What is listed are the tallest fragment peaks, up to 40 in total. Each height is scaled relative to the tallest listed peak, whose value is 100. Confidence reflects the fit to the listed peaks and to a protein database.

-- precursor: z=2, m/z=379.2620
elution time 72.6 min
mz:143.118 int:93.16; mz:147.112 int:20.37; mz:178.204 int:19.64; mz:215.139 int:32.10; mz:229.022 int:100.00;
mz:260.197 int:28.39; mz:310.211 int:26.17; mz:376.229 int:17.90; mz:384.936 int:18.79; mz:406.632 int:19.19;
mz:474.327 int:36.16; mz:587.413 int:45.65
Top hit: LGITLIK
Conf.: low, 40%
Not ruled out: GLLTILK (very low, 10%); GLITLIK (very low, 10%); GLLTLLK (very low, 10%)
Observed mass: 756.509 Da
Peak labels, assuming the first: 147.11 is y1; 260.20 is y2; 474.33 is y4; 587.41 is y5; 143.12 is a2; 215.14 is int IT

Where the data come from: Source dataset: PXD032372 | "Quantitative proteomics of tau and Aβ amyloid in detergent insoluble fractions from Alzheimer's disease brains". This one is from Homo sapiens. Sample details: material: frontal cortex; clinical group: Alzheimer's disease. The proteins had been digested by Lys-N. The instrument in this experiment was Orbitrap Eclipse; ions were fragmented by HCD.